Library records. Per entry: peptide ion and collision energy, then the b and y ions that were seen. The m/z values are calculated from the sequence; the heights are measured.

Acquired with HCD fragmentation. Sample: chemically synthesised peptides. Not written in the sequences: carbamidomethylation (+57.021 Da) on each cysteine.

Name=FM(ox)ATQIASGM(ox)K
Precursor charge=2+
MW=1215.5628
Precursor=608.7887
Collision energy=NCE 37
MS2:
147.113/278 (y1)
294.148/222 (y2)
295.111/1000 (b2)
351.170/333 (y3)
366.148/333 (b3)
438.202/611 (y4)
509.239/667 (y5)
622.323/389 (y6)
750.381/167 (y7)
851.429/278 (y8)
922.466/333 (y9)

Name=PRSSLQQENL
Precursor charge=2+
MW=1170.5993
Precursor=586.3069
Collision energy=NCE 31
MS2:
132.102/100 (y1)
246.145/220 (y2)
254.161/110 (b2)
335.188/230 (b6(2+))
399.217/240 (b7(2+))
428.225/70 (b4)
463.738/230 (b8(2+))
503.246/50 (y4)
520.760/90 (b9(2+))
541.309/470 (b5)
669.368/1000 (b6)
797.426/520 (b7)
926.469/620 (b8)
1040.512/180 (b9)

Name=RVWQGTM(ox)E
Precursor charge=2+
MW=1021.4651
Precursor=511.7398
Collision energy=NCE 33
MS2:
148.060/390 (y1)
256.177/310 (b2)
285.661/150 (b4(2+))
295.096/800 (y2)
364.696/70 (b6(2+))
396.144/90 (y3)
442.256/590 (b3)
453.165/30 (y4)
570.315/1000 (b4)
581.224/30 (y5)
627.336/630 (b5)
728.384/720 (b6)
875.419/230 (b7)

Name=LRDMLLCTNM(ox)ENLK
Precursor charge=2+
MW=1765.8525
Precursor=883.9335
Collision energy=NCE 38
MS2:
147.113/923 (y1)
260.197/670 (y2)
270.192/132 (b2)
374.240/450 (y3)
385.219/319 (b3)
516.260/264 (b4)
629.344/648 (b5)
632.796/132 (b10(2+))
742.428/1000 (b6)
902.459/374 (b7)
1003.506/209 (b8)
1117.549/615 (b9)

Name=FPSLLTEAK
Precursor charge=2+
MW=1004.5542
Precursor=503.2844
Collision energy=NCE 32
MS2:
147.113/80 (y1)
218.150/210 (y2)
245.128/140 (b2)
332.160/40 (b3)
347.193/40 (y3)
429.750/1000 (y8(2+))
445.245/10 (b4)
448.240/140 (y4)
561.324/180 (y5)
674.408/160 (y6)
761.440/530 (y7)
858.493/180 (y8)

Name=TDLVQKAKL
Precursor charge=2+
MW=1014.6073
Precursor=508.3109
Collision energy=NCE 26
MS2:
132.102/130 (y1)
217.082/950 (b2)
260.197/260 (y2)
330.166/1000 (b3)
331.234/110 (y3)
343.732/70 (y6(2+))
400.274/930 (y7(2+))
429.234/300 (b4)
442.764/270 (b8(2+))
457.787/270 (y8(2+))
459.329/280 (y4)
557.293/100 (b5)
587.388/880 (y5)
685.388/40 (b6)
686.456/980 (y6)
756.425/470 (b7)
799.540/650 (y7)
884.520/120 (b8)
914.567/120 (y8)

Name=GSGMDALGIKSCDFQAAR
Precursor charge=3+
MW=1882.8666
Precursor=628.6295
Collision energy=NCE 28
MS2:
145.061/90 (b2)
175.119/40 (y1)
202.082/70 (b3)
246.156/20 (y2)
317.193/60 (y3)
333.123/30 (b4)
445.252/70 (y4)
448.150/40 (b5)
519.187/40 (b6)
541.756/340 (y9(2+))
592.320/140 (y5)
598.298/100 (y10(2+))
626.809/800 (y11(2+))
632.271/20 (b7)
683.351/560 (y12(2+))
707.347/80 (y6)
718.869/440 (y13(2+))
776.383/1000 (y14(2+))
802.376/10 (b9)
841.903/180 (y15(2+))
867.378/90 (y7)
870.414/500 (y16(2+))
954.410/340 (y8)
1082.505/140 (y9)
1252.610/50 (y11)

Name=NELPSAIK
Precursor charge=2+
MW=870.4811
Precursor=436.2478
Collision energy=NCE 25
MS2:
147.113/70 (y1)
244.093/510 (b2)
258.163/80 (y5(2+))
260.197/40 (y2)
314.705/20 (y6(2+))
331.234/30 (y3)
357.177/230 (b3)
418.266/40 (y4)
515.319/1000 (y5)
628.403/450 (y6)
757.445/30 (y7)

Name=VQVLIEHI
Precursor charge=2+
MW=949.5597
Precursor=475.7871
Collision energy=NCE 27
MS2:
132.102/10 (y1)
228.134/920 (b2)
269.161/370 (y2)
312.689/40 (y5(2+))
327.203/160 (b3)
398.203/240 (y3)
410.240/10 (b7(2+))
426.253/40 (y7(2+))
440.287/20 (b4)
511.287/250 (y4)
624.372/440 (y5)
723.440/1000 (y6)
851.499/70 (y7)

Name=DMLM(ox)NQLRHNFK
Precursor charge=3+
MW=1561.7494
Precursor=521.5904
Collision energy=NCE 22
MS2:
147.113/10 (y1)
247.075/180 (b2)
360.159/40 (b3)
407.738/10 (y6(2+))
408.224/20 (y3)
507.194/20 (b4)
528.789/130 (y8(2+))
602.306/400 (y9(2+))
658.848/1000 (y10(2+))
708.829/20 (b11(2+))
724.368/10 (y11(2+))

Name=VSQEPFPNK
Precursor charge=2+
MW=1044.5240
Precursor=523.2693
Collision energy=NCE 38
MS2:
147.113/60 (y1)
187.108/70 (b2)
261.156/130 (y2)
301.668/40 (y5(2+))
315.166/10 (b3)
358.208/1000 (y3)
444.209/20 (b4)
505.277/130 (y4)
602.330/310 (y5)
731.372/40 (y6)
859.431/20 (y7)
946.463/80 (y8)

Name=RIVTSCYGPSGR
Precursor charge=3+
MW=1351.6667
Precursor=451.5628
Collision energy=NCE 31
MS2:
175.119/130 (y1)
208.616/210 (y4(2+))
232.140/40 (y2)
235.658/20 (b4(2+))
237.127/60 (y5(2+))
270.192/20 (b2)
318.659/20 (y6(2+))
319.172/190 (y3)
369.261/140 (b3)
416.225/680 (y4)
470.309/160 (b4)
473.247/1000 (y5)
557.341/260 (b5)
636.310/460 (y6)
717.371/550 (b6)
796.341/40 (y7)
880.435/40 (b7)
937.456/60 (b8)

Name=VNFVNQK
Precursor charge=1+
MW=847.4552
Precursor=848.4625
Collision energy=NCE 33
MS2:
147.113/60 (y1)
214.119/750 (b2)
275.171/140 (y2)
361.187/1000 (b3)
389.214/640 (y3)
460.255/140 (b4)
488.283/190 (y4)
574.298/100 (b5)
635.351/210 (y5)
702.357/70 (b6)
749.394/80 (y6)

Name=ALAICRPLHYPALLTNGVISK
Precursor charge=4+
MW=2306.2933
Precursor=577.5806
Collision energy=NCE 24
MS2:
147.113/30 (y1)
185.128/130 (b2)
234.145/70 (y2)
256.166/40 (b3)
309.184/20 (y6(2+))
347.229/100 (y3)
359.708/120 (y7(2+))
416.250/50 (y8(2+))
446.297/30 (y4)
455.248/20 (b12(3+))
503.319/160 (y5)
516.792/40 (b9(2+))
556.837/40 (y11(2+))
564.320/30 (b15(3+))
598.324/100 (b10(2+))
602.335/20 (b16(3+))
617.362/320 (y6)
621.342/30 (b17(3+))
638.369/10 (y12(2+))
646.850/60 (b11(2+))
647.024/30 (y17(3+))
682.369/440 (b12(2+))
684.719/20 (y18(3+))
685.381/20 (b6)
708.398/250 (y19(3+))
718.409/420 (y7)
738.911/1000 (b13(2+))
746.093/20 (y20(3+))
795.453/360 (b14(2+))
831.493/60 (y8)
845.977/40 (b15(2+))
931.509/50 (b17(2+))
944.578/20 (y9)
981.043/10 (b18(2+))
1032.577/20 (b9)
1112.667/20 (y11)
1195.641/30 (b10)